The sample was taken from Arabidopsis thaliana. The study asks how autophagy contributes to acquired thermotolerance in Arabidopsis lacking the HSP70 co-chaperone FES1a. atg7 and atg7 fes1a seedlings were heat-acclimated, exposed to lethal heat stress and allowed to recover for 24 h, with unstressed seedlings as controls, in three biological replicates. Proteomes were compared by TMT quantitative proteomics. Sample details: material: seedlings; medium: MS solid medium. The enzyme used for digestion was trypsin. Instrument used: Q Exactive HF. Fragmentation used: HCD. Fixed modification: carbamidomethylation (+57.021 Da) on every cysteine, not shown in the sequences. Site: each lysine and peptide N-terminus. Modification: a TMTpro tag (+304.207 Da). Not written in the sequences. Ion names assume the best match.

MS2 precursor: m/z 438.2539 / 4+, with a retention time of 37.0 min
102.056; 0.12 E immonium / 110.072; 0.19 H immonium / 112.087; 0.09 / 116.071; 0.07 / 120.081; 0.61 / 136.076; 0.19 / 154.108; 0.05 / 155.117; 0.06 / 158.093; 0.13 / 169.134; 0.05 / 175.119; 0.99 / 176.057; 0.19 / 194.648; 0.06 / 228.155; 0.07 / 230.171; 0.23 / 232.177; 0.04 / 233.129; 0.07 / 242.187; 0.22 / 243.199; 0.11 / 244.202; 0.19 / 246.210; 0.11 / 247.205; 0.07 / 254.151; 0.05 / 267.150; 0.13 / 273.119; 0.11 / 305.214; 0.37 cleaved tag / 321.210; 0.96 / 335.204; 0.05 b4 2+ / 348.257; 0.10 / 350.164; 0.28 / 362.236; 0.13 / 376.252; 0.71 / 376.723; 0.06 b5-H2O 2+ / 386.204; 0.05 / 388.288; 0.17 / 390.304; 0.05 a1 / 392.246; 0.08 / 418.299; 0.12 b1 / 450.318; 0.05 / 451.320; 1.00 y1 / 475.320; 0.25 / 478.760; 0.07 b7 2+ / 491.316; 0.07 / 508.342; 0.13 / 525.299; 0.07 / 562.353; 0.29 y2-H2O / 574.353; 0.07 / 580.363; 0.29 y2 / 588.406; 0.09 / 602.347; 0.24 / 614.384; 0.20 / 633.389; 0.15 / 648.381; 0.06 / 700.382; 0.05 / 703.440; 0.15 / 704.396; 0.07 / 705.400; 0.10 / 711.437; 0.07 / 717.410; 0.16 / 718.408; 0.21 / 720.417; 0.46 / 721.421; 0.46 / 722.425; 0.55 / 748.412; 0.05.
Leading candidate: IHGGTEGLTEK, probability 98%
Modified residues: only the fixed ones | Formula: C64[13C]14H130N16[15N]4O24 | Calculated monoisotopic mass: 1748.9918 Da | Error: -3.0 ppm | Share of listed intensity explained: 21% | Bond coverage: 5 of 10 | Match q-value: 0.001 | Protein match: Calcium-transporting ATPase 1 (ACA1, Q37145) | Position in protein: 117-127 | Organism: Arabidopsis thaliana | Order not shown by the fragments: H2-G4, T5-G7, L8-T9